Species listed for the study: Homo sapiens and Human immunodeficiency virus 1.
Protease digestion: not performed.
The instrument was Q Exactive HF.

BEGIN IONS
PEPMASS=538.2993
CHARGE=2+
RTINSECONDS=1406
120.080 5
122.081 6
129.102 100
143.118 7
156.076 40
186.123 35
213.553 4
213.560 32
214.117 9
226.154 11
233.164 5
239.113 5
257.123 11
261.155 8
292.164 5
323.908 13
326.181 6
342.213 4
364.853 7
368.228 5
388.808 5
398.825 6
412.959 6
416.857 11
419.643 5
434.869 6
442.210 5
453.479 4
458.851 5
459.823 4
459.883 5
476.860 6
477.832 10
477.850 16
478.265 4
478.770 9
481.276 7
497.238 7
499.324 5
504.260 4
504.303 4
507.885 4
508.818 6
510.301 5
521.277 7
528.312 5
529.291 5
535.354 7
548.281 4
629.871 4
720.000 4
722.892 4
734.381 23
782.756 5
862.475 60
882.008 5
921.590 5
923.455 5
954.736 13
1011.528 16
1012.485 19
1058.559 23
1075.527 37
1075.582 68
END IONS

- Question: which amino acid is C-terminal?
  Histidine, symbol H.

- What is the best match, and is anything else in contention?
  #1 NVKSVYKTH: 0.99

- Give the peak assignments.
  p 1075.582, y7 862.475, y1 156.076, a2 186.123, y6 734.381, y2 257.123, b2 214.117, y8++ 481.276, y2-H2O 239.113, b5-H2O 510.301, b5 528.312, p-H2O++ 529.291, b3 342.213, int KSVY 478.265, y4 548.281

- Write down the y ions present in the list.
  y1, y2, y4, y6, y7 and y8.

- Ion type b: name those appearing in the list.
  b2, b3 and b5.

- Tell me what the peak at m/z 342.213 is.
  What appears at m/z 342.213 is b3, namely the first 3 residues (NVK), charge 1+.